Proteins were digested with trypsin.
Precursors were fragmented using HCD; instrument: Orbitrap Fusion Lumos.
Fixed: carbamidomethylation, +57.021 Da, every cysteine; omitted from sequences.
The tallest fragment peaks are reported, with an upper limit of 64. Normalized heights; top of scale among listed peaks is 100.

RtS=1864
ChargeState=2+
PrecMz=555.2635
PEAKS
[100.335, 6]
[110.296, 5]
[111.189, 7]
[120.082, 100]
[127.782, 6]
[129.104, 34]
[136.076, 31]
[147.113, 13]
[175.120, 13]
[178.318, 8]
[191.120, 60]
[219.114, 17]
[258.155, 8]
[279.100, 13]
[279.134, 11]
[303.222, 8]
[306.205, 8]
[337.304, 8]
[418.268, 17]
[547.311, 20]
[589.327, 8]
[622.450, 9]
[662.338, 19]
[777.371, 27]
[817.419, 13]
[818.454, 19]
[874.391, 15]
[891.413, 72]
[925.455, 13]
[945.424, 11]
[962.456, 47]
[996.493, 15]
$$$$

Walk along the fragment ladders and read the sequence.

In neutral form, the 2+ precursor at m/z 555.2635 has a mass of 1108.512 Da.

y ladder as read from the C-terminus, with water plus a proton (19.018) as the base:
y1 147.113: +128.095 = K
y(n) 418.268: +271.155 = residues left unassigned
y(n) 547.311: +129.043 = E
y(n) 662.338: +115.027 = D
y(n) 777.371: +115.033 = D
y(n) 891.413: +114.042 = N
y(n) 962.456: +71.043 = A
Last y -> MH+ (whole peptide): 147.06 = F

Reading, N- to C-terminus: FANDDE(271.155 Da)K (unresolved stretches are given as masses).

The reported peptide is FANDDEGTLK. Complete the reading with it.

GTL accounts for the 271.155 gap (calc. 271.153).
Its calculated mass is 1108.504 Da, and the precursor gives 1108.512.

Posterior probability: 99%
Assigned peaks:
120.082  Imm-F
129.104  y1-H2O
147.113  y1
191.120  a2
219.114  b2
418.268  y4
547.311  y5
662.338  y6
777.371  y7
874.391  y8-NH3
891.413  y8
945.424  y9-NH3
962.456  y9